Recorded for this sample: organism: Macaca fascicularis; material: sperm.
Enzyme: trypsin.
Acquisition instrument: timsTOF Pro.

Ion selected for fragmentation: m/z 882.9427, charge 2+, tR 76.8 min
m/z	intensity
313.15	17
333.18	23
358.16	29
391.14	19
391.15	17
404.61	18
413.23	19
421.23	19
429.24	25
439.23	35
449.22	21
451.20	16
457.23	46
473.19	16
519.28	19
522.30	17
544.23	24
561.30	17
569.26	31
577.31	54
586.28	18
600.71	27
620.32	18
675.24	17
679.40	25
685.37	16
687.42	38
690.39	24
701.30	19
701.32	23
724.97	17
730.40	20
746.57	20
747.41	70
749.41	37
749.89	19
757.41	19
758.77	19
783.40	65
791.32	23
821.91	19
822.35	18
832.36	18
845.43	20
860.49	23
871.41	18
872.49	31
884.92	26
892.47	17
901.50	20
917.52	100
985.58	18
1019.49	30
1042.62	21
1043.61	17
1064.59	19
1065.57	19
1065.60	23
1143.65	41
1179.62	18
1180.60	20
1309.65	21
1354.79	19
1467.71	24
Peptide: SNVGVEDFGLGLLMASR, probability 99%
Modifications: none; Molecular formula: C76H125N21O25S; Mass error: -9.5 ppm; Share of listed intensity explained: 36%; Bonds covered: 10 of 16; Measured neutral mass: 1763.871 Da; Order taken from the database: S1-G4, L13-M14, A15-R17
Peak assignments:
313.15	17	?
333.18	23	y3
358.16	29	b4
391.14	19	?
391.15	17	?
404.61	18	?
413.23	19	?
421.23	19	?
429.24	25	a5
439.23	35	b5-H2O
449.22	21	?
451.20	16	?
457.23	46	b5
473.19	16	?
519.28	19	?
522.30	17	?
544.23	24	?
561.30	17	?
569.26	31	b6-NH3
577.31	54	y5
586.28	18	b6
600.71	27	?
620.32	18	?
675.24	17	?
679.40	25	?
685.37	16	?
687.42	38	?
690.39	24	y6
701.30	19	b7
701.32	23	?
724.97	17	?
730.40	20	y7-NH3
746.57	20	?
747.41	70	y7
749.41	37	?
749.89	19	?
757.41	19	?
758.77	19	?
783.40	65	?
791.32	23	?
821.91	19	?
822.35	18	?
832.36	18	?
845.43	20	?
860.49	23	y8
871.41	18	?
872.49	31	?
884.92	26	?
892.47	17	?
901.50	20	?
917.52	100	y9
985.58	18	?
1019.49	30	?
1042.62	21	?
1043.61	17	?
1064.59	19	y10
1065.57	19	?
1065.60	23	y10 iso1
1143.65	41	?
1179.62	18	y11
1180.60	20	?
1309.65	21	?
1354.79	19	?
1467.71	24	?